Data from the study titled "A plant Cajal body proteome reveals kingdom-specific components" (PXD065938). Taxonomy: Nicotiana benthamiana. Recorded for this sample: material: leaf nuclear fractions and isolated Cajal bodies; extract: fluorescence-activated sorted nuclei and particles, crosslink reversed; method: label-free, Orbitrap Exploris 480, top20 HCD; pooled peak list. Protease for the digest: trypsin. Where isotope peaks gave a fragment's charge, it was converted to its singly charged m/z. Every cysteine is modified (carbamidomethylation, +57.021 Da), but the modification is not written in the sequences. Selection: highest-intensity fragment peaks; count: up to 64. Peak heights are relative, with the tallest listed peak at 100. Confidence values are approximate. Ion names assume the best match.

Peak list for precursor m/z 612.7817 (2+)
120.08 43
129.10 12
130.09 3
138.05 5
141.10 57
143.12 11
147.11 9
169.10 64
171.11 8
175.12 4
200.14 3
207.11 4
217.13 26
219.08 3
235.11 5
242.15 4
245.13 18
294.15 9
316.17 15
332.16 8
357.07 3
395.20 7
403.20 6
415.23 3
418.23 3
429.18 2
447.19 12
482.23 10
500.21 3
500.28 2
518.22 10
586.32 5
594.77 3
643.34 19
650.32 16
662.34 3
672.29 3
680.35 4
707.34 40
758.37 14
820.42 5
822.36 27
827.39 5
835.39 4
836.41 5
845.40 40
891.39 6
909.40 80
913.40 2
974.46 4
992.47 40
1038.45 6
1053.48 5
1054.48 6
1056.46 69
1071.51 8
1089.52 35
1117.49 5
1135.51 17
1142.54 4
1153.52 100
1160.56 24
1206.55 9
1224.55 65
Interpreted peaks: 147.11 (y1); 294.15 (y2); 395.20 (y3); 482.23 (y4); 650.32 (y6); 707.34 (y7); 822.36 (y8); 909.40 (y9); 1056.46 (y10); 1153.52 (y11); 169.10 (b2); 316.17 (b3); 403.20 (b4); 518.22 (b5); 672.29 (b7); 129.10 (y1-H2O); 130.09 (y1-NH3); 418.23 (y4-CH4SO); 586.32 (y6-CH4SO); 643.34 (y7-CH4SO); 758.37 (y8-CH4SO); 845.40 (y9-CH4SO); 891.39 (y9-H2O); 992.47 (y10-CH4SO); 1038.45 (y10-H2O); 1089.52 (y11-CH4SO); 1135.51 (y11-H2O); 500.21 (b5-H2O); 913.40 (b10-H2O); 141.10 (a2); 1224.55 (precursor); 207.11 (int. FS-CO); 217.13 (int. PF-CO); 235.11 (int. FS); 245.13 (int. PF); 332.16 (int. PFS); 447.19 (int. PFSD); 120.08 (immonium F)
Best candidate: APFSDGPASTM[+15.9949]K
ID confidence: very high, 99%
Chemical formula: C52H81N13O19S | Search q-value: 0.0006 | From protein: Zinc finger CCCH domain-containing protein 44-like (LOC104242569, A0A1U7XVA7) | Measured neutral mass: 1223.549 Da | Residues the ladder does not order: none